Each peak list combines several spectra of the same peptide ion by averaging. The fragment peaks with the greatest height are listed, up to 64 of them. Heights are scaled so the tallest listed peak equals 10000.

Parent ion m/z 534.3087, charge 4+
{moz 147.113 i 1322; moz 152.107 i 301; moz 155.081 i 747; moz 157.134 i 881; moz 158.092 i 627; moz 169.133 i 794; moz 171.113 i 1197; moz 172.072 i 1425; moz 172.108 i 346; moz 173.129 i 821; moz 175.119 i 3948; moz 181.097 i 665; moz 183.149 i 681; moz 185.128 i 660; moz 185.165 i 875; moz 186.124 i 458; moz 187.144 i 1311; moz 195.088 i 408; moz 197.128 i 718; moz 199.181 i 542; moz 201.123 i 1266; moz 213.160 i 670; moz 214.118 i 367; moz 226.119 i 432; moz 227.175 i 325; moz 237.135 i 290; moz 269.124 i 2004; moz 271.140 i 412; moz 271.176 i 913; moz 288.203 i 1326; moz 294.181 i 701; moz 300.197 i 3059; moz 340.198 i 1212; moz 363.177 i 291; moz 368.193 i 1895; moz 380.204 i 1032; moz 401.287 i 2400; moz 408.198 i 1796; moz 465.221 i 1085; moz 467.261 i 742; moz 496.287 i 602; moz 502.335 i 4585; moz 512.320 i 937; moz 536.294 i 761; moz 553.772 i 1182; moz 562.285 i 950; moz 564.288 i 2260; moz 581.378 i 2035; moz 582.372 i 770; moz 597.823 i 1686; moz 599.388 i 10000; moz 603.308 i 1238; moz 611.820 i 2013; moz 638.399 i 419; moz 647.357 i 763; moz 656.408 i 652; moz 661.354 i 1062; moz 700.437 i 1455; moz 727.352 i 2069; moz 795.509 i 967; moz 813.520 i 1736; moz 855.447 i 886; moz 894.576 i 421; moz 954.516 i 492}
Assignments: 175.12 y1+, 288.20 y2+, 401.29 y3+, 502.34 y4+, 599.39 y5+, 300.20 y5++, 700.44 y6+, 813.52 y7+, 172.07 b2+, 271.14 b3+, 408.20 b4+, 465.22 b5+, 564.29 b6+, 727.35 b7+, 855.45 b8+, 562.29 b11++, 611.82 b12++, 661.35 b13++, 158.09 y1-NH3+, 271.18 y2-NH3+, 581.38 y5-H2O+, 795.51 y7-H2O+, 894.58 y8-H2O+, 553.77 b11-NH3++, 603.31 b12-NH3++, 380.20 a4+, 536.29 a6+, 155.08 internal-PG, 185.17 internal-VL-CO, 186.12 internal-NV-CO, 195.09 internal-HG, 199.18 internal-IL-CO, 213.16 internal-VL, 214.12 internal-NV, 227.18 internal-IL, 237.14 internal-VH, 269.12 internal-PGN, 368.19 internal-PGNV, 467.26 internal-PGNVV, 582.37 y5-H2O+ M+1
Sequence: GNVHGVYKPGNVVLTPTILR - almost certain
PTMs: none
Chemical formula: C97H160N28O26
Calculated mass: 2133.2059 Da

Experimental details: The analysed material came from Escherichia coli. Acquired with HCD fragmentation.